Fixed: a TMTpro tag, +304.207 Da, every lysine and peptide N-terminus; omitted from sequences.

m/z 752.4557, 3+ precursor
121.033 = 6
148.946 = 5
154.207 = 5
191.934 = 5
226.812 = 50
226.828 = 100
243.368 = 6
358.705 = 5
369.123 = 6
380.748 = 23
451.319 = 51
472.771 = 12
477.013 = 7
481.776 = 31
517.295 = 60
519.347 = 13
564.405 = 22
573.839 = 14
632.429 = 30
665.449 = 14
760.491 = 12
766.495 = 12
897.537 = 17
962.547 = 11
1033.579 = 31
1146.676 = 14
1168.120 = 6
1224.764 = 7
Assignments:
451.32: y1
519.35: b2
564.41: y2
632.43: b3
665.45: y3
760.49: b4
766.50: y4
897.54: y5
962.55: b6
1033.58: b7
1146.68: b8
Peptide: TLIQSDALIVMTTIK
Est. probability: 99%
Mods: only the fixed ones
Precursor mass error: -0.6 ppm
Bond coverage: 11 of 14
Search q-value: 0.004
Protein match: Uncharacterized protein (Bd0183, Q6MRA8)
Protein positions: 176-190
Taxon: Bdellovibrio bacteriovorus
Order not shown by the fragments: T1-L2, S5-D6, I9-V10

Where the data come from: Sample organism: Bdellovibrio bacteriovorus HD100. Experimental condition: strain: HD100 and K-12 MG1655; material: cell pellet; genotype: wild type; medium: Ca/HEPES buffer. Protein digestion was performed with trypsin. Data were collected on Orbitrap Fusion Lumos.